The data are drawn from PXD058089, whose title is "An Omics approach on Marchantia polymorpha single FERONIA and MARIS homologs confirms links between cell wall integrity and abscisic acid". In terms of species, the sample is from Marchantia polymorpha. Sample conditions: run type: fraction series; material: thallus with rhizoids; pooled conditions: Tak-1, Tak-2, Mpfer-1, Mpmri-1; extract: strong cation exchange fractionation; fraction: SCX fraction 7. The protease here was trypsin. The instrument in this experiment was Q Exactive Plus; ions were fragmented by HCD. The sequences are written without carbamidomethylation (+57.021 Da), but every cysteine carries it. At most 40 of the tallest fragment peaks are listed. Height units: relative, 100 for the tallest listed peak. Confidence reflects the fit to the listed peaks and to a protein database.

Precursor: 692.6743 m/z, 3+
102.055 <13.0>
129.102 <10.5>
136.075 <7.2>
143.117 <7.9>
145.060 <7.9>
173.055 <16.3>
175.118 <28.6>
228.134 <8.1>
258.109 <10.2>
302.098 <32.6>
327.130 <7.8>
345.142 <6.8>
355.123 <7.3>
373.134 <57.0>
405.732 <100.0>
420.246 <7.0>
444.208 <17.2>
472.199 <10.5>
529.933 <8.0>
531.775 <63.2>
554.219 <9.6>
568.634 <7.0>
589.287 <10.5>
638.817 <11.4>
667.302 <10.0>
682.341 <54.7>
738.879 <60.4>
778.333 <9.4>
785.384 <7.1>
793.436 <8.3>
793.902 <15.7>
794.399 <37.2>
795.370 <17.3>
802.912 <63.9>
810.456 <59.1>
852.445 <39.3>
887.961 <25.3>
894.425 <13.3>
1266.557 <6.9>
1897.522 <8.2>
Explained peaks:
y1	175.118
y7	810.456
y7++	405.732
y9++	531.775
y10++	589.287
y11++	638.817
y12++	682.341
y13++	738.879
y14++	802.912
y15++	852.445
y16++	887.961
b2	173.055
b3	302.098
b4	373.134
b5	472.199
b12	1266.557
y7-NH3	793.436
y14-H2O++	793.902
y14-NH3++	794.399
b4-H2O	355.123
a2	145.060
a4	345.142
a5	444.208
internal VQ	228.134
internal GEA	258.109
immonium E	102.055
Candidate peptides: {"N[Deamidated]GEAVQLSVDHDPGRPVER": "98%"}
Modifications: deamidation on N1 | Formula: C86H138N28O32 | Monoisotopic mass: 2075.0032 Da | Mass error: -1.0 ppm | Bonds covered: 11 of 18 | Precursor neutral mass: 2075.001 Da